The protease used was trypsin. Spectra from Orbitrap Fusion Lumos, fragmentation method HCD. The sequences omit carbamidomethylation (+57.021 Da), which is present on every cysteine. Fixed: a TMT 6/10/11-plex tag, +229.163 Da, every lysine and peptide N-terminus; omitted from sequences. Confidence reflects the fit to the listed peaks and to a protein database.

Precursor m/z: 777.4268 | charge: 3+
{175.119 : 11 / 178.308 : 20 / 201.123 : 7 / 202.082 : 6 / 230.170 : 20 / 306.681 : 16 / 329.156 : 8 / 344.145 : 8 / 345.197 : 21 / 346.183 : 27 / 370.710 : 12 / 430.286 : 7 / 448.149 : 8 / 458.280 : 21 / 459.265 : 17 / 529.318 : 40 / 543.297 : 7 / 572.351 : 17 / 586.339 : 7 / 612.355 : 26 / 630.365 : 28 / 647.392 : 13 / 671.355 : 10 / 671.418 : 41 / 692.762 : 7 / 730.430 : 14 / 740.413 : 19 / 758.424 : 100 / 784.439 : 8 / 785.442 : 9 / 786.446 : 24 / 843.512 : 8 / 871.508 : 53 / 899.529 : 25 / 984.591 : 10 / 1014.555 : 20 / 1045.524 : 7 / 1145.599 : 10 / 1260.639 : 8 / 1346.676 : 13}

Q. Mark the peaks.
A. 175.119 y1, 346.183 y4, 459.265 y5, 572.351 y6, 671.418 y7, 786.446 y8, 899.529 y9, 1014.555 y10, 1145.599 y11, 1346.676 y13, 345.197 b1, 458.280 b2, 529.318 b3, 630.365 b4, 758.424 b5, 871.508 b6, 984.591 b7, 329.156 y4-17, 612.355 b4-18, 740.413 b5-18, 430.286 a2, 730.430 a5, 843.512 a6, 201.123 IS internal, 202.082 SN internal, 344.145 DID internal, 448.149 SNMD internal, 230.170 cleaved tag

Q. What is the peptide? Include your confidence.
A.
* DIATQLISNMDIDVILGGGR: 0.99

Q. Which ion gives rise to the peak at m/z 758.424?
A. m/z: 758.424 | Ion: b5 | Description: the first 5 residues (DIATQ), charge 1+

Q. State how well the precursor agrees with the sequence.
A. Theoretical m/z = 777.4244, thus error = +3.1 ppm.

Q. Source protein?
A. Alkaline phosphatase (Alpi, F8VPQ6), residues 205 to 224.